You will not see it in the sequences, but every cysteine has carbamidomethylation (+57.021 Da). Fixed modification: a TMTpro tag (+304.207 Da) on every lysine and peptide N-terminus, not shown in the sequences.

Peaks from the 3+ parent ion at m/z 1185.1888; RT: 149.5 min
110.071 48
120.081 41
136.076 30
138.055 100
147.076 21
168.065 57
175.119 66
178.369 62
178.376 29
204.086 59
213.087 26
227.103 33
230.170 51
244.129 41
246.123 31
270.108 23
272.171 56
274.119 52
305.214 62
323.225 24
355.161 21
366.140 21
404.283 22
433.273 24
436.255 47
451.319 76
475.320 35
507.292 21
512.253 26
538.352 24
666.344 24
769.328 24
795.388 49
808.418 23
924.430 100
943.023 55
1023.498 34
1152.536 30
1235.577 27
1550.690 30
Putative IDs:
1. MTEEEVEM[Oxidation]LVAGHEDS[Phospho]NGCINYEELVR [0.90]
Modifications: oxidation on M8 and phosphorylation on S16 | Molecular formula: C138[13C]7H231N36[15N]2O57PS3 | Bonds covered: 8 of 26 | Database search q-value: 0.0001
Annotated peaks: imm(H) at 110.07, imm(Y) at 136.08, y1 at 175.12, intact tag at 305.21, b1 at 436.26, b3 at 666.34, b4 at 795.39, y6 at 808.42, b5 at 924.43, b6 at 1023.50, b7 at 1152.54, y10-NH3 at 1235.58, y13-H3PO4 at 1550.69

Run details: The analysed material came from Mus musculus. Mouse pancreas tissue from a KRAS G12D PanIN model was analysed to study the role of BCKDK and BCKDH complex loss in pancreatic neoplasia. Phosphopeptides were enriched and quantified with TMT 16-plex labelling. Recorded for this sample: material: pancreas tissue; extract: phosphopeptide enrichment (Fe-NTA). Proteins were cut into peptides with trypsin. Tandem mass spectra were obtained on Orbitrap Fusion Lumos by means of HCD fragmentation.